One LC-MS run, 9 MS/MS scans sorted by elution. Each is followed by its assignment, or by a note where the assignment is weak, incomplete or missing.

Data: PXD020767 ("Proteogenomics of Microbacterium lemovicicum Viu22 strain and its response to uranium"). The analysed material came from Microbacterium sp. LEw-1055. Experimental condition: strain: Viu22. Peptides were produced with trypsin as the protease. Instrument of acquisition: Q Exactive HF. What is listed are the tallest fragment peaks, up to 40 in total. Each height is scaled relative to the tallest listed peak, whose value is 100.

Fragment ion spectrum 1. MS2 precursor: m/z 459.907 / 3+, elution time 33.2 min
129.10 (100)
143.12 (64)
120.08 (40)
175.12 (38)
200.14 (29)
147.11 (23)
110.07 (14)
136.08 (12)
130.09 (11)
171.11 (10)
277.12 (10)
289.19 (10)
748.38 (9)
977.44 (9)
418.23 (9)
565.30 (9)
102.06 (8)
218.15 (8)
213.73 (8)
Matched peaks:
- 147.11: y1+ +K
- 218.15: y2+ +A
- 289.19: y3+ +A
- 418.23: y4+ +E
- 565.30: y5+ +F
- 171.11: b2+ +VA
- 129.10: y1-H2O+
- 130.09: y1-NH3+
- 200.14: y2-H2O+
- 143.12: a2+
- 277.12: int(FE)
- 102.06: immonium E
- 120.08: immonium F
Likeliest peptide: VAKTPDEAFEAAK isolated at M+1 - 99%

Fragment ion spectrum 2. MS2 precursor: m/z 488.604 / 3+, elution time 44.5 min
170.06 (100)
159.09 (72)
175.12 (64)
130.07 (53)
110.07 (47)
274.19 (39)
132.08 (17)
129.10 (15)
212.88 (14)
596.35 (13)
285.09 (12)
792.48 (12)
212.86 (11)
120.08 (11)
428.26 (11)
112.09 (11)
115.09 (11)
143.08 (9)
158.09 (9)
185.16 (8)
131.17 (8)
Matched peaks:
- 175.12: y1+ +R
- 274.19: y2+ +V
- 428.26: y4+ +PG
- 596.35: y6+ +PA
- 792.48: y8+ +PV
- 158.09: y1-NH3+
- 115.09: int(AA-CO)
- 143.08: int(AA)
- 112.09: immonium R-NH3
- 159.09: immonium W
Likeliest peptide: WDAAARPVPAPGVR isolated at M+1 - 90%

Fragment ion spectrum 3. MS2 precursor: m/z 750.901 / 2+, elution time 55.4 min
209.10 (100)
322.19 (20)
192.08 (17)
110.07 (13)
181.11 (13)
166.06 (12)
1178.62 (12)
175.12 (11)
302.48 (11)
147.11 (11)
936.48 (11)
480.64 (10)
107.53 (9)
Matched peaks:
- 175.12: y1+ +R
- 936.48: y9+
- 1178.62: y11+ +EL
- 209.10: b2+ +AH
- 322.19: b3+ +L
- 181.11: a2+
- 110.07: immonium H
Likeliest peptide: AHLELGGNSAYIVR isolated at M+1 - 90%

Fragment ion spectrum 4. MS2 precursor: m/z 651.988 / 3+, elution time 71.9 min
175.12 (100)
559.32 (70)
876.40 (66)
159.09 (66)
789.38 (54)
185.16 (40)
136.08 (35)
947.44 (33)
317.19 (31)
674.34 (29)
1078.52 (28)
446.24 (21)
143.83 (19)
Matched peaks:
- 175.12: y1+ +R
- 317.19: y3+ +AA
- 446.24: y4+ +E
- 559.32: y5+ +L
- 674.34: y6+ +D
- 789.38: y7+ +D
- 876.40: y8+ +S
- 947.44: y9+ +A
- 185.16: a2+
- 159.09: immonium W
Likeliest peptide: IVAAHDAWAAASDDLEAAR isolated at M+1 - 90%

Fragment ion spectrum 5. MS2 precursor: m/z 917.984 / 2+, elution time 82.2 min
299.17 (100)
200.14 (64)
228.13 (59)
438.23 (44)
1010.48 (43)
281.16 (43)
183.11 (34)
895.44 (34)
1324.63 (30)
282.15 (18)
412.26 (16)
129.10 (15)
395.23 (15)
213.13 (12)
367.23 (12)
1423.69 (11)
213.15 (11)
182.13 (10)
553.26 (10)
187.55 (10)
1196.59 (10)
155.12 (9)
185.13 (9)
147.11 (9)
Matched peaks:
- 147.11: y1+ +K
- 438.23: y4+ +GSF
- 553.26: y5+ +D
- 895.44: y9+
- 1010.48: y10+ +N[Deamidated]
- 1196.59: y12+ +SV
- 1324.63: y14+ +GA
- 1423.69: y15+ +V
- 228.13: b2+ +QV
- 299.17: b3+ +A
- 412.26: b4+ +I
- 129.10: y1-H2O+
- 281.16: b3-H2O+
- 282.15: b3-NH3+
- 395.23: b4-NH3+
- 200.14: a2+
- 185.13: int(AI)
Likeliest peptide: QVAIVGASVN[Deamidated]GATLDGSFK - 98%

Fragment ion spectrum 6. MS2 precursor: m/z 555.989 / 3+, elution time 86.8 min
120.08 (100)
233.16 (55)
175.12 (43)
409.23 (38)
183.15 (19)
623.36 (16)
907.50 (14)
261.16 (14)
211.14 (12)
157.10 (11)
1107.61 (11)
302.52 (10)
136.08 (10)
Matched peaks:
- 175.12: y1+ +R
- 409.23: y3+ +PH
- 623.36: y5+ +TI
- 907.50: y8+ +NGL
- 1107.61: y10+ +TV
- 261.16: b2+ +LF
- 233.16: a2+
- 183.15: int(PI-CO)
- 211.14: int(PI)
- 120.08: immonium F
Likeliest peptide: LFSPITVNGLTIPHR isolated at M+1 - 90%

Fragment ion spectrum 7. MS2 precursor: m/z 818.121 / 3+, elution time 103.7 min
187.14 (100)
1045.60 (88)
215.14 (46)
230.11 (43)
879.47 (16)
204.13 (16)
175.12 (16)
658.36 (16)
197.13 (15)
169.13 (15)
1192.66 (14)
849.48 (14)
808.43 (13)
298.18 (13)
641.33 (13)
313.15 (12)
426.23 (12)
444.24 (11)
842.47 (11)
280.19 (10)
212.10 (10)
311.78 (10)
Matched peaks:
- 175.12: y1+ +R
- 444.24: b8++
- 1045.60: y19-NH3++
Likeliest peptide: AHHIETVVRPAIARGDVVIQDR - 55%; VRPGDVVLALASSGLHANGYSLVR isolated at M+1 - 5%; something else - 40%
The fragments do not clearly separate these candidates.

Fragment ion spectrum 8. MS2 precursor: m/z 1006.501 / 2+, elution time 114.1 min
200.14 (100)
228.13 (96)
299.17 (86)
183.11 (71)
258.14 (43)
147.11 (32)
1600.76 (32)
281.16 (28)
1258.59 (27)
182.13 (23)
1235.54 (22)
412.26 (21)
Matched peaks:
- 147.11: y1+ +K
- 1258.59: y12+
- 1600.76: y15+ +NDI
- 228.13: b2+ +QV
- 299.17: b3+ +A
- 412.26: b4+ +I
- 1235.54: b12+
- 258.14: y2-H2O+
- 281.16: b3-H2O+
- 200.14: a2+
Likeliest peptide: QVAINDIGSAEDFLAAVEK with a sodium ion in place of a proton (+21.982 Da); the site is not settled - 40%; something else - 60%

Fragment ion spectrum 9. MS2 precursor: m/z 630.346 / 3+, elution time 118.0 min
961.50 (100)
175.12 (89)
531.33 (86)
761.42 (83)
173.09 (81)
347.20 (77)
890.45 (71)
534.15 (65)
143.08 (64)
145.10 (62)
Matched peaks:
- 175.12: y1+ +R
- 347.20: y3+ +TA
- 531.33: y5+ +AL
- 761.42: y7+ +TE
- 890.45: y8+ +E
- 961.50: y9+ +A
- 173.09: b2+ +AT
- 145.10: a2+
- 143.08: int(AA)
Likeliest peptide: ATTAALLAAAAAETEALTAR isolated at M+2 - 90%